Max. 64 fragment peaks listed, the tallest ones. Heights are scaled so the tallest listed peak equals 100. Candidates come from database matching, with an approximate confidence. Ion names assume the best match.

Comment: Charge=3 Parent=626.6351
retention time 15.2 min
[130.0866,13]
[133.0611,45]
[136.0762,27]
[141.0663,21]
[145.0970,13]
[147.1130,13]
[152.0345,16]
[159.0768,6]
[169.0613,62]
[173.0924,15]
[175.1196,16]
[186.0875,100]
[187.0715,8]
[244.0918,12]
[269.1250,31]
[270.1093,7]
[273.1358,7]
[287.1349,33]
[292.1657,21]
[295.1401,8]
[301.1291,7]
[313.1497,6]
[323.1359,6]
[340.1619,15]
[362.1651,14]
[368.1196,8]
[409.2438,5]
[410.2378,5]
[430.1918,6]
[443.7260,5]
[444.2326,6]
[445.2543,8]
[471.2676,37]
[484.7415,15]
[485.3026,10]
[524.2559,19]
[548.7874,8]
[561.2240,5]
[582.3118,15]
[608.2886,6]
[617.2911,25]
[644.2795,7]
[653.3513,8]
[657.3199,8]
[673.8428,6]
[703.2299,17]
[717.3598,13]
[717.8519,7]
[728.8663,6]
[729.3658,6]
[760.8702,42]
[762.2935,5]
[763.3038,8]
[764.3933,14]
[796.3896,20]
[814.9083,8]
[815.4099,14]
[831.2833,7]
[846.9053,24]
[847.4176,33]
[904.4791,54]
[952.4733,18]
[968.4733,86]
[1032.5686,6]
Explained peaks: 175.12 -> y1 +R, 445.25 -> y4 +NGV, 582.31 -> y5 +H, 653.35 -> y6 +A, 968.47 -> y9 +PAM[+15.9949], 484.74 -> y9(2+), 548.79 -> y10(2+) +K, 673.84 -> y12(2+) +SY, 717.36 -> y13(2+) +S, 760.87 -> y14(2+) +S, 796.39 -> y15(2+) +A, 846.91 -> y16(2+) +T, 186.09 -> b2 +GQ, 287.13 -> b3 +T, 904.48 -> y9-CH4SO, 1032.57 -> y10-CH4SO, 728.87 -> y14-CH4SO(2+), 764.39 -> y15-CH4SO(2+), 814.91 -> y16-CH4SO(2+), 169.06 -> b2-NH3, 269.13 -> b3-H2O, 270.11 -> b3-NH3, 340.16 -> b4-H2O, 141.07 -> AS-H2O internal, 145.10 -> TA-CO internal, 159.08 -> AS internal, 173.09 -> TA internal, 292.17 -> YK internal, 444.23 -> KPAM[+15.9949] internal, 136.08 -> imm Y, 729.37 -> y14-CH4SO(2+) M+1, 815.41 -> y16-CH4SO(2+) M+1
Proposed peptide: GQTASSSYKPAM[+15.9949]AHNGVR (99%)
PTMs: oxidation on M12 | Chemical formula: C77H124N26O27S | Calculated mass: 1876.8850 Da | Precursor mass error: -0.8 ppm | Explained intensity: 65% | Source protein: Elongation factor P (efp, A1B2K8)

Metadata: Organism(s): Paracoccus denitrificans PD1222. Recorded for this sample: strain: PD1222; material: cells; time: mid-exponential phase; extract: SDS lysate, tryptic peptides (SP3). Proteolytic enzyme: trypsin. Instrument: Q Exactive.